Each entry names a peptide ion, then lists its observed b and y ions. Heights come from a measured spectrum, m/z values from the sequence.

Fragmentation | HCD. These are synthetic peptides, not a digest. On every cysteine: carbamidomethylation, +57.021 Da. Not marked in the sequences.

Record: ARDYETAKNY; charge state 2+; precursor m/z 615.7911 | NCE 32
807.363;10000 "b7"
935.458;7900 "b8"
525.254;6001 "b9++"
736.326;3101 "b6"
296.124;2600 "y2"
635.278;2100 "b5"
424.219;1200 "y3"
182.081;800 "y1"
343.172;800 "b3"
468.233;700 "b8++"
506.236;300 "b4"

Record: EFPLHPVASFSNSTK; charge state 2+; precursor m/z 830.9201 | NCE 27
1037.526;10000 "y10"
692.865;6299 "y13++"
624.314;2500 "b5"
587.796;2400 "y11++"
766.399;1400 "y14++"
1174.585;1300 "y11"
277.118;600 "b2"
374.171;600 "b3"
841.405;500 "y8"
1384.722;500 "y13"
487.255;400 "b4"
770.368;400 "y7"
940.473;400 "y9"
147.113;300 "y1"
248.160;300 "y2"
519.267;300 "y10++"
536.267;300 "y5"
1287.669;300 "y12"
335.193;200 "y3"
683.336;200 "y6"
891.472;200 "b8"
449.235;100 "y4"
820.435;100 "b7"
1326.648;100 "b12"
1514.727;100 "b14"

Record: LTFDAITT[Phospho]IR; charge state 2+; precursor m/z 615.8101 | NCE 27
1016.481;10000 "y8"
869.413;7998 "y7"
215.139;6802 "b2"
570.265;6201 "y4"
754.386;6201 "y6"
683.349;5698 "y5"
288.203;3401 "y2"
175.119;2500 "y1"
548.271;2400 "b5"
1117.529;2300 "y9"
508.744;1700 "y8++"
477.234;1500 "b4"
469.217;700 "y3"

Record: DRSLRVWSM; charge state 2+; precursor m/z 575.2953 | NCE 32
517.782;10000 "y8++"
237.090;1400 "y2"
878.455;1400 "y7"
150.058;800 "y1"
314.680;700 "b5++"
500.770;700 "b8++"
272.135;400 "b2"
457.254;400 "b7++"
791.423;400 "y6"
364.214;200 "b6++"
423.170;200 "y3"
678.339;200 "y5"
472.251;100 "b4"
628.353;100 "b5"

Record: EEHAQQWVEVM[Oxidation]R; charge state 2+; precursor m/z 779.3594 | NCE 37
396.151;10000 "b3"
467.188;3286 "b4"
175.119;3000 "y1"
595.247;1714 "b5"
723.306;1714 "b6"
1162.567;1571 "y9"
835.413;1428 "y6"
1091.530;1428 "y8"
650.317;1000 "y10++"
550.265;857 "y4"
649.334;857 "y5"
963.472;571 "y7"
909.385;428 "b7"
1008.453;428 "b8"
322.154;286 "y2"

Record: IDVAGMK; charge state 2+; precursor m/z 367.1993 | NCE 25
620.307;10000 "y6"
505.280;5098 "y5"
406.212;2500 "y4"
229.118;2100 "b2"
335.175;1500 "y3"
147.113;800 "y1"
278.153;400 "y2"
328.187;200 "b3"

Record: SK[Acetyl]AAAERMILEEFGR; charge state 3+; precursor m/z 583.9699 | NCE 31
746.882;10000 "y13++"
711.364;3101 "y12++"
258.145;1100 "b2"
675.845;900 "y11++"
329.182;600 "b3"
750.378;500 "y6"
378.704;300 "b7++"
379.209;300 "y3"
508.251;300 "y4"
637.294;300 "y5"
575.805;200 "y9++"
640.327;200 "y10++"
831.935;200 "y14++"
175.119;100 "y1"
444.224;100 "b8++"
863.462;100 "y7"
887.440;100 "b8"
994.503;100 "y8"

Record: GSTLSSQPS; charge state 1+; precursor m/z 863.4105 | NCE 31
203.103;10000 "y2"
661.315;4500 "b7"
359.193;3899 "b4"
446.225;3701 "b5"
246.108;2700 "b3"
106.050;2200 "y1"

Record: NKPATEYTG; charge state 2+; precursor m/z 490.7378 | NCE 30
177.087;10000 "y2"
641.325;7598 "b6"
804.389;6299 "b7"
243.145;2200 "b2"
738.330;1500 "y7"
453.222;900 "b8++"
340.150;800 "y3"
512.283;600 "b5"
321.166;500 "b6++"
411.235;500 "b4"

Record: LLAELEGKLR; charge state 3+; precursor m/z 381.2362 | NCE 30
715.446;10000 "y6"
602.362;8701 "y5"
473.319;8599 "y4"
458.267;6899 "y8++"
358.227;4700 "y6++"
175.119;4399 "y1"
844.489;3701 "y7"
422.748;2000 "y7++"
514.809;1600 "y9++"
915.526;1600 "y8"
227.175;1400 "b2"
288.203;1300 "y2"
301.685;800 "y5++"
237.163;600 "y4++"
427.255;400 "b4"

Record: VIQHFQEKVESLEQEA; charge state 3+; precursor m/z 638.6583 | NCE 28
784.409;10000 "b13++"
848.439;7720 "b14++"
719.888;6709 "b12++"
663.346;4050 "b11++"
882.447;3672 "b7"
619.830;3291 "b10++"
219.098;2279 "y2"
753.404;2152 "b6"
213.160;1772 "b2"
625.346;1519 "b5"
912.960;1519 "b15++"
478.277;1266 "b4"
347.156;1140 "y3"
341.218;886 "b3"
555.309;886 "b9++"
1010.542;886 "b8"
1238.653;886 "b10"
1109.610;759 "b9"
505.775;506 "b8++"
1567.812;253 "b13"